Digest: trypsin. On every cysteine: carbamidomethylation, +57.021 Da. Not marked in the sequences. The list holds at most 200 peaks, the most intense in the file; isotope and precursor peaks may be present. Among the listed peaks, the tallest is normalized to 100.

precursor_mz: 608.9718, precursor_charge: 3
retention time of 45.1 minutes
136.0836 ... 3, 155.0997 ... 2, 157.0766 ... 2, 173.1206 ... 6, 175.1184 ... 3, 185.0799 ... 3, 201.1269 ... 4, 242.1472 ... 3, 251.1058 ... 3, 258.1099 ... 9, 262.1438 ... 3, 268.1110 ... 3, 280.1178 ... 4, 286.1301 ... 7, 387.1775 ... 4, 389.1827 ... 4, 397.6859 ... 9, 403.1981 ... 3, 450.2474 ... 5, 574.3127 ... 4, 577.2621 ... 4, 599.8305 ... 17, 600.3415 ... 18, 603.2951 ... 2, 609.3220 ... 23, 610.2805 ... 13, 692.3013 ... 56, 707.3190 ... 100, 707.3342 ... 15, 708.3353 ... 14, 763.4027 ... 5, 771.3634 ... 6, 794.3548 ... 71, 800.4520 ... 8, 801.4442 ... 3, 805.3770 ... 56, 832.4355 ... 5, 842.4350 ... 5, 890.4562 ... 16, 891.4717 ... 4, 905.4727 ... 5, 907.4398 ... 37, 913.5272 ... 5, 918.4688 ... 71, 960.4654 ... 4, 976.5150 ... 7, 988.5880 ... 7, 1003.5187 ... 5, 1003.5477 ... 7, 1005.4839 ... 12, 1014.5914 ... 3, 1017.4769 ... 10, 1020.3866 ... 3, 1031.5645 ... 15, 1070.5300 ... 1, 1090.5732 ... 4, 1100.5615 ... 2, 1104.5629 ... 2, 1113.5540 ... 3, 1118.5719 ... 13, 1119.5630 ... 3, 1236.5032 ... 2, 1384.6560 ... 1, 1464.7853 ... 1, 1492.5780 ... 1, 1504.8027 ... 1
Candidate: FTRGDDILLSPCFQR
ID confidence: 99%
Modifications: only the fixed ones | Calculated monoisotopic mass: 1823.8989 Da | Mass error: -2.9 ppm | Intensity explained: 56% | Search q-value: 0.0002 | Neutral mass: 1823.894 Da | Order taken from the database: F1-D5, P11-C12, F13-Q14
Explained peaks: 175.1184 [y1] | 201.1269 [internal LS] | 389.1827 [y6-NH3++] | 397.6859 [y6++] | 403.1981 [b7++] | 450.2474 [y3] | 577.2621 [b5] | 599.8305 [b11-NH3++] | 600.3415 [b11-NH3++ iso1] | 603.2951 [p-NH3+++] | 692.3013 [b6] | 707.3342 [y5] | 794.3548 [y6] | 805.3770 [b7] | 907.4398 [y7] | 918.4688 [b8] | 1003.5187 [y8-NH3] | 1003.5477 [a9] | 1031.5645 [b9] | 1100.5615 [b10-H2O] | 1118.5719 [b10] | 1119.5630 [b10 iso1]